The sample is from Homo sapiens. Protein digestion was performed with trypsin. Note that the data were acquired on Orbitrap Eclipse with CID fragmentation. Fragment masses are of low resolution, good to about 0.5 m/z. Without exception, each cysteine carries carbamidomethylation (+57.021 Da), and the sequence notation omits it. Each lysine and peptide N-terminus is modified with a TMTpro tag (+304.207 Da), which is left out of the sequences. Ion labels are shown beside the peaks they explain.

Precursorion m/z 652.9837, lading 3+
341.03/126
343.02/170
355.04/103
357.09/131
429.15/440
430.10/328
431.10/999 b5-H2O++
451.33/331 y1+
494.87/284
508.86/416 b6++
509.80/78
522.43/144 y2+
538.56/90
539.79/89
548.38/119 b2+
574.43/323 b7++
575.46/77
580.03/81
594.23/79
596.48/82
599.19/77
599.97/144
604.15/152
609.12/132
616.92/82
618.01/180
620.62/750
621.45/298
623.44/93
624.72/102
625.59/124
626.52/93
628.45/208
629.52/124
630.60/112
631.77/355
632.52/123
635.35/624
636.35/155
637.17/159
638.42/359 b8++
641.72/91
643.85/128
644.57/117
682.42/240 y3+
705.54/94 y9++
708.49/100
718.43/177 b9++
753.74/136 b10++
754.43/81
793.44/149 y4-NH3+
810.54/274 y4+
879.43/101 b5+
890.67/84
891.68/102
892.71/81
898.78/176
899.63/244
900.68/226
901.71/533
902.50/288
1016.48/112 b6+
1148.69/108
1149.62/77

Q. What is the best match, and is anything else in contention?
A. NEGCNHMQCAK, 99%

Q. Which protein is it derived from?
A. Ankyrin repeat and IBR domain-containing protein 1 (ANKIB1, Q9P2G1), residues 529 to 539.

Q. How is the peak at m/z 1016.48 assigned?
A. m/z: 1016.48 | Ion: b6+ | Description: the first 6 residues (NEGCNH), charge 1+

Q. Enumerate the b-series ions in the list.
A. b2, b5, b6, b7, b8, b9 and b10.